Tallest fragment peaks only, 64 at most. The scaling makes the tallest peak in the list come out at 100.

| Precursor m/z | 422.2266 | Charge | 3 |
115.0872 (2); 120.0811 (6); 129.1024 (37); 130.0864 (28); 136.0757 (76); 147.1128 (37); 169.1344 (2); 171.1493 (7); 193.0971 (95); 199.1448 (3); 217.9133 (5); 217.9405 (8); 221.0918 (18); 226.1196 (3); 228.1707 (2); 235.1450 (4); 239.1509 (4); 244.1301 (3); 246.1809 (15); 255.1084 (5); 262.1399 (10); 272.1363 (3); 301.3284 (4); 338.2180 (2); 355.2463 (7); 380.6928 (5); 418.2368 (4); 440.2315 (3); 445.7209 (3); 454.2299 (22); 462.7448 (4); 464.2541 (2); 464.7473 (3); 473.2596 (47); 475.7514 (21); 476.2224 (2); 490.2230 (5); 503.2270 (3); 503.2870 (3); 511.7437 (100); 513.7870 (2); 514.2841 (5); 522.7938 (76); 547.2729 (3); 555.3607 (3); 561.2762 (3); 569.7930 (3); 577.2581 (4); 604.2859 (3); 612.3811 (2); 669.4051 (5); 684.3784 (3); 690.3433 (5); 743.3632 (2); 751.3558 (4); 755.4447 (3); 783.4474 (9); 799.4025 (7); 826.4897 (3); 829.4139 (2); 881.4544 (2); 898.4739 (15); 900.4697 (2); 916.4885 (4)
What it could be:
* GYVVRISGGNDK - 0.99
Formula: C54H89N17O18 | Theoretical neutral mass: 1263.6571 Da | Error: +0.6 ppm | Cleavages seen: 7 of 11 | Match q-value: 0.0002 | From protein: Small ribosomal subunit protein eS6 (Rps6, P62754) | Location: 47-58 | Order not shown by the fragments: G1-Y2, V4-R5, G8-N10
Interpreted peaks:
| m/z | ion |
|---|---|
| 129.1024 | y1-H2O |
| 130.0864 | y1-NH3 |
| 136.0757 | imm. Y |
| 147.1128 | y1 |
| 171.1493 | internal-VV-CO |
| 193.0971 | a2 |
| 199.1448 | internal-VV |
| 221.0918 | b2 |
| 244.1301 | y2-H2O |
| 262.1399 | y2 |
| 355.2463 | internal-VVR |
| 464.2541 | y9-H2O(2+) |
| 464.7473 | y9-NH3(2+) |
| 473.2596 | y9(2+) |
| 490.2230 | y5 |
| 513.7870 | y10-H2O(2+) |
| 514.2841 | y10-NH3(2+) |
| 522.7938 | y10(2+) |
| 577.2581 | y6 |
| 690.3433 | y7 |
| 829.4139 | y8-NH3 |

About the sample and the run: In terms of species, the sample is from Mus musculus. Enzyme used for proteolysis: trypsin. Fragment spectra were generated by HCD and measured on Q Exactive HF.